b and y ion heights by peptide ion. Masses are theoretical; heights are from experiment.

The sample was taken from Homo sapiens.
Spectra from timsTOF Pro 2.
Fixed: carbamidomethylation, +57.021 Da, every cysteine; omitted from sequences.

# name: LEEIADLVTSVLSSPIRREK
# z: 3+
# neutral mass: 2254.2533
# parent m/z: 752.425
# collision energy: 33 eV
1. 1071.592 (50) (y(19)++)
2. 1071.557 (22) (b(10))
3. 1007.071 (60) (y(18)++)
4. 984.525 (23) (b(9))
5. 972.559 (30) (y(8))
6. 942.549 (53) (y(17)++)
7. 886.007 (100) (y(16)++)
8. 850.489 (59) (y(15)++)
9. 792.975 (87) (y(14)++)
10. 784.409 (39) (b(7))
11. 736.433 (73) (y(13)++)
12. 686.899 (48) (y(12)++)
13. 671.325 (14) (b(6))
14. 636.375 (52) (y(11)++)
15. 556.298 (25) (b(5))
16. 485.261 (66) (b(4))
17. 372.177 (48) (b(3))
18. 243.134 (72) (b(2))
END

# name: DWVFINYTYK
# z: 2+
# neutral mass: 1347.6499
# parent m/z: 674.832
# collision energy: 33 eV
1. 1047.551 (75) (y(8))
2. 948.483 (100) (y(7))
3. 801.414 (64) (y(6))
4. 688.330 (54) (y(5))
5. 574.287 (40) (y(4))
6. 548.250 (87) (b(4))
7. 411.224 (47) (y(3))
8. 401.182 (19) (b(3))
9. 302.114 (42) (b(2))
END

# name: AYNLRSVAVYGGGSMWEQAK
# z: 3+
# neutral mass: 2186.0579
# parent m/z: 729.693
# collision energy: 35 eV
1. 1213.531 (28) (y(11))
2. 1194.627 (19) (b(11))
3. 1137.605 (40) (b(10))
4. 1058.518 (40) (y(19)++)
5. 1050.467 (28) (y(10))
6. 993.446 (20) (y(9))
7. 976.986 (51) (y(18)++)
8. 974.542 (44) (b(9))
9. 936.424 (40) (y(8))
10. 921.436 (31) (b(17)++)
11. 879.403 (32) (y(7))
12. 875.473 (100) (b(8))
13. 856.914 (22) (b(16)++)
14. 804.436 (25) (b(7))
15. 792.371 (34) (y(6))
16. 705.368 (34) (b(6))
17. 661.330 (36) (y(5))
18. 626.328 (40) (b(12)++)
19. 618.336 (9) (b(5))
20. 607.269 (18) (y(11)++)
21. 569.306 (35) (b(10)++)
22. 525.737 (53) (y(10)++)
23. 487.775 (48) (b(9)++)
24. 475.251 (32) (y(4))
25. 468.716 (63) (y(8)++)
26. 440.205 (30) (y(7)++)
27. 438.240 (68) (b(8)++)
28. 346.208 (39) (y(3))
END

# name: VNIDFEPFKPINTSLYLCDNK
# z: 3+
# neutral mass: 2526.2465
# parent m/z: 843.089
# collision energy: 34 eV
1. 1515.784 (5) (b(13))
2. 1437.704 (14) (y(12))
3. 1227.567 (15) (y(10))
4. 1214.596 (25) (y(20)++)
5. 1157.575 (36) (y(19)++)
6. 1134.056 (22) (b(19)++)
7. 1113.525 (26) (y(9))
8. 1101.033 (76) (y(18)++)
9. 1090.557 (8) (b(9))
10. 1076.543 (13) (b(18)++)
11. 1043.519 (31) (y(17)++)
12. 1012.477 (21) (y(8))
13. 969.985 (47) (y(16)++)
14. 962.462 (18) (b(8))
15. 939.985 (36) (b(16)++)
16. 925.445 (30) (y(7))
17. 905.464 (100) (y(15)++)
18. 858.454 (55) (b(15)++)
19. 815.393 (24) (b(7))
20. 812.361 (36) (y(6))
21. 801.912 (28) (b(14)++)
22. 783.403 (29) (y(13)++)
23. 758.396 (22) (b(13)++)
24. 719.356 (32) (y(12)++)
25. 718.341 (15) (b(6))
26. 707.872 (29) (b(12)++)
27. 649.297 (29) (y(5))
28. 614.287 (11) (y(10)++)
29. 594.308 (33) (b(10)++)
30. 589.298 (12) (b(5))
31. 557.266 (27) (y(9)++)
32. 536.213 (35) (y(4))
33. 506.742 (32) (y(8)++)
34. 442.230 (40) (b(4))
35. 376.183 (28) (y(3))
36. 327.203 (39) (b(3))
37. 261.156 (36) (y(2))
38. 214.119 (26) (b(2))
END

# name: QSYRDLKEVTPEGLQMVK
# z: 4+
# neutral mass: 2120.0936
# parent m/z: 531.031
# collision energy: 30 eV
1. 1020.511 (8) (b(8))
2. 901.481 (19) (y(8))
3. 871.977 (3) (y(15)++)
4. 804.428 (45) (y(7))
5. 763.373 (21) (b(6))
6. 675.386 (100) (y(6))
7. 650.289 (32) (b(5))
8. 618.364 (7) (y(5))
9. 610.817 (53) (b(10)++)
10. 560.293 (30) (b(9)++)
11. 551.302 (35) (y(10)++)
12. 510.759 (44) (b(8)++)
13. 505.280 (24) (y(4))
14. 451.244 (36) (y(8)++)
15. 377.222 (14) (y(3))
16. 246.181 (15) (y(2))
END

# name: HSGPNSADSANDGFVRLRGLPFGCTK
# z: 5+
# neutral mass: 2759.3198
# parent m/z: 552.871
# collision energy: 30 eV
1. 954.499 (63) (y(17)++)
2. 918.981 (61) (y(16)++)
3. 879.439 (21) (y(8))
4. 861.959 (42) (y(15)++)
5. 853.344 (42) (b(9))
6. 804.446 (53) (y(14)++)
7. 766.311 (33) (b(8))
8. 709.334 (39) (y(6))
9. 651.284 (25) (b(7))
10. 612.281 (38) (y(5))
11. 580.247 (61) (b(6))
12. 493.215 (100) (b(5))
13. 465.213 (61) (y(4))
14. 408.191 (41) (y(3))
15. 379.172 (48) (b(4))
16. 355.171 (56) (y(6)++)
17. 282.120 (92) (b(3))
18. 225.098 (47) (b(2))
END

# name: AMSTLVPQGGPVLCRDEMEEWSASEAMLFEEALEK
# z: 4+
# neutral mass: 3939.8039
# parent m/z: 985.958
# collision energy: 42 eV
1. 1316.596 (65) (b(24)++)
2. 1309.634 (42) (y(11))
3. 1273.080 (53) (b(23)++)
4. 1180.592 (40) (y(10))
5. 1109.555 (24) (y(9))
6. 1065.474 (52) (y(18)++)
7. 1036.484 (8) (b(19)++)
8. 978.514 (55) (y(8))
9. 971.963 (66) (b(18)++)
10. 935.432 (72) (y(16)++)
11. 906.443 (95) (b(17)++)
12. 865.430 (34) (y(7))
13. 718.362 (40) (y(6))
14. 603.317 (100) (b(6))
15. 589.319 (34) (y(5))
16. 555.281 (91) (y(9)++)
17. 504.249 (96) (b(5))
18. 460.277 (63) (y(4))
19. 433.219 (81) (y(7)++)
20. 389.239 (35) (y(3))
21. 290.117 (42) (b(3))
22. 276.155 (85) (y(2))
END

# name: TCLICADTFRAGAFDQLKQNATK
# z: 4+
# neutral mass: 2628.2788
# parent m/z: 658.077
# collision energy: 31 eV
1. 1391.728 (44) (y(13))
2. 1191.570 (24) (b(21)++)
3. 1071.523 (45) (y(19)++)
4. 1045.564 (45) (y(9))
5. 991.508 (29) (y(18)++)
6. 970.953 (40) (b(17)++)
7. 955.990 (47) (y(17)++)
8. 935.396 (38) (b(8))
9. 930.537 (24) (y(8))
10. 847.952 (74) (y(15)++)
11. 834.348 (40) (b(7))
12. 802.478 (42) (y(7))
13. 719.334 (15) (b(13)++)
14. 689.394 (17) (y(6))
15. 632.338 (41) (y(11)++)
16. 596.820 (89) (y(10)++)
17. 523.285 (48) (y(9)++)
18. 488.254 (57) (b(4))
19. 375.170 (63) (b(3))
20. 262.086 (100) (b(2))
END

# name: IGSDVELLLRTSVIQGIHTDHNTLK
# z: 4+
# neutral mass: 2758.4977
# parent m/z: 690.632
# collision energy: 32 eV
1. 1383.784 (22) (b(13))
2. 1263.644 (33) (y(11))
3. 1250.661 (58) (b(23)++)
4. 1144.640 (86) (y(20)++)
5. 1135.585 (37) (y(10))
6. 1080.118 (29) (y(19)++)
7. 1078.564 (73) (y(9))
8. 1023.576 (63) (y(18)++)
9. 965.480 (58) (y(8))
10. 910.492 (43) (y(16)++)
11. 841.478 (73) (b(16)++)
12. 828.421 (68) (y(7))
13. 827.451 (24) (b(8))
14. 727.373 (33) (y(6))
15. 714.367 (36) (b(7))
16. 688.868 (82) (y(12)++)
17. 612.346 (33) (y(5))
18. 601.283 (100) (b(6))
19. 568.296 (89) (y(10)++)
20. 548.822 (88) (b(10)++)
21. 539.786 (96) (y(9)++)
22. 483.244 (100) (y(8)++)
23. 475.287 (48) (y(4))
24. 472.240 (58) (b(5))
25. 373.172 (8) (b(4))
26. 260.197 (48) (y(2))
END

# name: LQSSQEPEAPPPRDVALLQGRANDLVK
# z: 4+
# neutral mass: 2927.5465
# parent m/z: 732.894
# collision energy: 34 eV
1. 1128.627 (46) (y(21)++)
2. 1113.637 (43) (y(10))
3. 1067.500 (28) (b(10))
4. 1015.579 (66) (y(19)++)
5. 980.060 (60) (y(18)++)
6. 883.008 (54) (y(16)++)
7. 872.495 (47) (y(8))
8. 673.315 (40) (b(6))
9. 649.383 (32) (y(12)++)
10. 544.273 (46) (b(5))
11. 416.214 (65) (b(4))
12. 330.190 (100) (y(6)++)
13. 329.182 (37) (b(3))
14. 242.150 (68) (b(2))
END

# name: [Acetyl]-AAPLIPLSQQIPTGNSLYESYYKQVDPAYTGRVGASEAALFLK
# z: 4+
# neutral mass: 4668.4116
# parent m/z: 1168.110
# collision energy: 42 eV
1. 1563.793 (24) (y(28)++)
2. 1174.683 (26) (b(11))
3. 933.540 (29) (b(9))
4. 878.498 (36) (y(8))
5. 875.978 (53) (y(17)++)
6. 805.482 (4) (b(8))
7. 718.450 (23) (b(7))
8. 605.366 (10) (b(6))
9. 508.313 (60) (b(5))
10. 396.237 (47) (y(7)++)
11. 395.229 (100) (b(4))
12. 282.145 (47) (b(3))
END